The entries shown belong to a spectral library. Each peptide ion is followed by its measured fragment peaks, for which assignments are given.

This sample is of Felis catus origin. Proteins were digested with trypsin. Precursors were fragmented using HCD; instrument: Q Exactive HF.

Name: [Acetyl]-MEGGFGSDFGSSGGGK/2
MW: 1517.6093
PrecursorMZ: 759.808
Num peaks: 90
120.0811 14 F immonium
129.1027 2 y1-H2O
132.0769 3
132.1022 3
133.0433 3
146.0636 7 a1
147.1131 2 y1
160.0793 3
169.0611 3
174.0588 9 b1
175.1194 2
177.1026 3
183.1499 3
186.1239 1 y2-H2O
187.0720 3
187.1447 1
197.1286 1
198.0876 4
199.1078 4
201.0875 1
204.1339 2 y2
205.0998 5
209.0919 1
209.5605 1
214.1194 1
215.0854 5
215.1392 3
217.0819 2
226.0836 1 EGG-H2O internal
227.1029 9
228.1342 1
229.1550 100
233.0953 6
244.0930 9 EGG internal
258.0911 3
261.1555 4 y3
272.1241 1
275.0812 6
303.1014 7 b2
318.1775 6 y4
324.1547 2
325.1522 1
328.1689 5
342.1789 1
343.1612 1
345.1434 6
360.1223 11 b3
363.1649 2
373.1501 1
374.1495 2
387.1345 8
405.2095 6 y5
417.1448 8 b4
429.2166 1
437.2408 2
444.2115 3
447.2276 2
455.2503 3
458.2264 1
485.1788 1
492.2426 4 y6
501.1760 2
541.2554 1
544.2442 1
545.3142 2
549.2632 9 y7
558.2534 1
562.2560 2
579.2798 1
610.3705 2
617.2374 1
654.2918 1
672.3004 2
673.2927 1 y15++
690.3124 2
696.3333 7 y8
697.4139 2
718.2835 2
768.4390 2
771.3698 2
785.3408 1
789.3826 2
811.3622 3 y9
839.4751 1
898.3944 3 y10
937.4025 2 y11-H2O
955.4116 10 y11
1102.4764 2 y12
1159.5076 1 y13
1216.5153 1 y14
Confidence in the match: very strong

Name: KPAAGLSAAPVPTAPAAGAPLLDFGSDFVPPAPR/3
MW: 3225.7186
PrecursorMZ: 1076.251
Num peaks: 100
226.1189 3 GAP internal
240.1345 12 PAA internal
252.1346 10 PTA-H2O internal
255.1452 2 y2-NH3
266.1509 4 PPA internal
269.1613 3 y5++
270.1454 5 PTA internal
272.1721 9 y2
297.1565 12 PAAG internal
311.1717 2 APAA internal
314.1824 2
323.1715 1
324.2287 3 PLL internal
339.2034 1 AAPV internal
340.1989 7
352.1983 1
367.1980 1 PTAP internal
368.1914 10 PAAGA internal
377.2184 1
380.2298 2
381.2132 2
410.2410 3 PAAGL internal
420.2251 2
432.7513 2 b10++
438.2327 4 PTAPA internal
439.2572 12 PLLD internal
466.2655 2 PVPTA internal
471.2570 1
477.2838 4
481.2771 2
491.2621 1
497.2752 1 PAAGLS internal
509.2744 3 PTAPAA internal
519.3036 3
520.2890 9 y5-NH3
537.3156 100 y5
548.2857 1
558.3257 2
566.2962 2
567.3168 2
568.3112 2
572.3319 1 b13-H2O++
578.3282 2
586.3228 2 PLLDF internal
607.8536 2 b14-H2O++
609.3419 2
616.8497 2 b14++
619.3190 2
636.3822 4 y6
637.3237 4
638.3428 2
639.3506 4
691.4161 1
696.4063 4 b8
736.4102 2 b17++
749.4313 1 b9-H2O
765.4288 1
767.4421 17 b9
783.4556 10 y7
793.4584 2
806.4471 2
821.4825 2
833.4559 2
835.4702 2
845.4039 3
864.5015 2 b10
898.4822 3 y8
935.5687 3 a11
943.4788 2
945.5522 2 b11-H2O
963.5654 31 b11
985.5136 4 y9
989.5732 2
992.4847 2
1042.5337 11 y10
1063.5609 1
1091.5555 2
1161.6831 3
1162.6472 1
1189.6045 15 y11
1191.5928 2
1204.6835 2
1214.6885 3 b14-H2O
1232.7030 17 b14
1304.6312 13 y12
1400.7721 2
1417.7184 7 y13
1471.8350 2 b17
1472.8031 2
1530.8088 3 y14
1599.8872 10 b19
1609.8429 1 y15-H2O
1627.8527 37 y15
1630.8925 3
1698.8748 2 y16
1755.9156 7 y17
1757.8799 3
1826.9495 2 y18
1995.0428 5 y20
1997.0704 2
Confidence in the match: very strong

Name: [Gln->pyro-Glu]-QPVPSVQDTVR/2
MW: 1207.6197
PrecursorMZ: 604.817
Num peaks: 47
85.6781 12
86.0969 28
104.0532 21
129.1027 26
130.0872 16
133.0613 58
135.0800 15
136.0764 19
137.3322 16
146.0482 15
147.1131 15
155.0105 15
157.0978 60 PS-CO internal
167.0820 30 PS-H2O internal
175.1196 69 y1
181.0989 25 a2
185.0926 37 PS internal
190.9919 14
201.1263 18
203.1039 33
204.1352 15
204.3796 15
207.6609 16
209.0921 28 b2
211.1421 15
232.1423 17
266.1523 28
268.0933 21
286.1039 16
344.9726 16
353.1767 26
369.9379 15
375.2368 37 y3
442.4163 16
445.2251 26
451.2402 100 y8++
453.4094 17
463.2341 25
474.2386 21 b5-H2O
490.2601 23 y4
510.5617 18
586.2478 19
618.3199 94 y5
717.3858 65 y6
804.4183 89 y7
805.4119 21
901.4727 96 y8
Confidence in the match: very strong

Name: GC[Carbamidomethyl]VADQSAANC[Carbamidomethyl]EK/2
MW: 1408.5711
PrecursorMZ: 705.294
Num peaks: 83
101.0714 9 Q immonium
127.0506 3
129.1026 3 y1-H2O
130.0867 3 y1-NH3
133.0434 6 C(cam) immonium
133.0612 2
143.1177 4 VA-CO internal
147.1131 6 y1
156.0114 2
159.0766 2 SA internal
171.1129 6 VA internal
184.0063 2
186.0873 2 AN internal
187.0713 1 AD internal
190.0646 14 a2
198.0876 2
198.1240 2
201.0329 23
218.0596 100 b2
226.1188 38
232.1115 6 C[Carbamidomethyl]V-CO internal
240.1339 2
244.0964 4
257.1254 1 AAN internal
258.1444 4 y2-H2O
260.1065 3 C[Carbamidomethyl]V internal
275.0808 4 NC[Carbamidomethyl] internal
276.1557 4 y2
286.1400 4 VAD internal
289.0969 3
289.1335 3 a3
290.0791 4 C[Carbamidomethyl]E internal
295.1041 2
297.1566 2
313.1152 3
315.1304 2 ADQ internal
317.1282 24 b3
329.0917 2
341.1454 3
343.1430 2
344.1562 2 SAAN internal
346.1186 2 ANC[Carbamidomethyl] internal
360.1709 2 a4
361.1836 2
367.1241 1
384.1518 5
388.1653 3 b4
402.1634 2 ADQS internal
404.1218 3 NC[Carbamidomethyl]E internal
410.1690 2
418.1754 2 y3-H2O
419.1605 2 y3-NH3
436.1868 22 y3
437.1836 3
438.1640 2
445.1967 2 y8-H2O++
455.1867 3
473.1989 3
485.1802 1 b5-H2O
503.1933 2 b5
504.1888 2
533.2032 7 y4-NH3
544.2372 1
550.2300 20 y4
586.2299 2
604.2463 2 y5-NH3
615.2184 2
621.2668 21 y5
675.2806 2 y6-NH3
692.3036 14 y6
761.3156 2
762.3078 2 y7-NH3
779.3347 24 y7
873.3367 1
889.3819 3 y8-H2O
890.3691 13 y8-NH3
907.3925 8 y8
1005.3948 3 y9-NH3
1022.4239 16 y9
1075.4443 2 y10-H2O
1076.4308 3 y10-NH3
1093.4595 22 y10
1192.5264 6 y11
Confidence in the match: very strong

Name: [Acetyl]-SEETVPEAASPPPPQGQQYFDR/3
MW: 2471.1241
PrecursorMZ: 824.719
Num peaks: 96
115.0869 4
116.8378 3
126.0552 32
129.1026 16
130.0504 27 b1
130.0874 3
136.0627 4
136.0762 14 Y immonium
140.1959 3
147.1130 14
157.0977 16 SP-CO internal
167.0822 5 SP-H2O internal
167.1183 5 PP-CO internal
169.0975 5
175.1193 38 y1
180.0479 3
185.0923 12 SP internal
195.0771 5
195.1134 12 PP internal
197.1279 4 VP internal
199.0711 11
199.1086 16 PE-CO internal
201.0871 4 EA internal
201.1244 6 TV internal
209.1328 6
209.1554 12
212.1035 5 AAS-H2O internal
213.0873 30
215.1391 5
223.0716 4
226.1184 11 PQ internal
227.1031 43 PE internal
229.1183 7
230.1140 4 AAS internal
240.0989 4
240.1340 3
241.0824 71 b2-H2O
259.0930 36 b2
270.1504 4
282.1485 3
288.2028 5
298.1405 45 PEA internal
310.1789 5
323.1713 3 PPQ internal
324.1195 32
324.1570 5
326.1745 3 VPE internal
342.1310 42
350.1345 3
360.1414 3 a3
369.1790 15 PEAA internal
370.1225 7 b3-H2O
385.1727 5
388.1360 22 b3
400.2301 6
401.2392 4
407.2289 12
425.2413 18
438.1991 5
453.1618 14
456.2073 7 PEAAS internal
471.1728 100 b4-H2O
489.1826 14 b4
512.2285 3
553.2573 5
569.7683 12 y9++
570.2513 16
571.2410 4
600.2821 4 y4
618.2946 49 y10++
666.8206 30 y11++
697.3599 3
715.3480 33 y12++
722.2714 3
727.7211 3
791.4128 20
791.7546 60
797.7627 4
875.9611 3
913.4088 12 y7
962.4936 5
987.0031 5
987.5196 4
1061.4738 7
1080.4829 4
1138.5306 24 y9
1158.5393 6
1235.5800 39 y10
1255.5748 5
1315.6151 5 y11-NH3
1332.6300 33 y11
1412.6719 6 y12-NH3
1429.6913 39 y12
1430.6721 20
1516.7289 7 y13
1517.7062 5
Confidence in the match: very strong